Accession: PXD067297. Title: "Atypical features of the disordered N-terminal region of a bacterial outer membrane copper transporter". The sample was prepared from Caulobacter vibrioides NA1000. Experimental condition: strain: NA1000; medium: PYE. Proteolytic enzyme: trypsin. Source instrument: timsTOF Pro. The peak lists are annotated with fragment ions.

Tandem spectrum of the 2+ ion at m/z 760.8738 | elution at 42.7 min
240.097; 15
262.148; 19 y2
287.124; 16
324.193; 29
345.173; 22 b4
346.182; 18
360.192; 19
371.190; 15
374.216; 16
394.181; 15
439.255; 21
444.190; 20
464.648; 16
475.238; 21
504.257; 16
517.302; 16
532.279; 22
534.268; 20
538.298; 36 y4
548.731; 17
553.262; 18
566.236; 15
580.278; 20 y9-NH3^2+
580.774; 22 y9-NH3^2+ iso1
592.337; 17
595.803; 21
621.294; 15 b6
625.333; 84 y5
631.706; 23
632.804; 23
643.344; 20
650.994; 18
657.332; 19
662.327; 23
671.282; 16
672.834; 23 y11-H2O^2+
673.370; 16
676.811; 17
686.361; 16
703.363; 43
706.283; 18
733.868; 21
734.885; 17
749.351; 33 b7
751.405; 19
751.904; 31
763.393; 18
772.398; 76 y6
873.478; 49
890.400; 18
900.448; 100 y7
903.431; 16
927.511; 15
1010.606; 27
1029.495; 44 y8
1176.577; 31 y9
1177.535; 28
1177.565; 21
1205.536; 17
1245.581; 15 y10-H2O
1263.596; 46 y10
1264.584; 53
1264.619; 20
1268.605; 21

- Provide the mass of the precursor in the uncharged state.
  It is 1519.733 Da, since (m/z − 1.00728) × 2 gives that value.

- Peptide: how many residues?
  It has 13 residues.

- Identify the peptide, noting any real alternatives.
  SAVSFEQFSYLSR - firm, 99%

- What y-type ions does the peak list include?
  y2, y4, y5, y6, y7, y8, y9 and y10.

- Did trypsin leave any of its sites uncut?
  No site was missed.

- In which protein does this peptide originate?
  Type I restriction-modification system specificity subunit (CCNA_00657, A0A0H3C7H7), residues 357 to 369.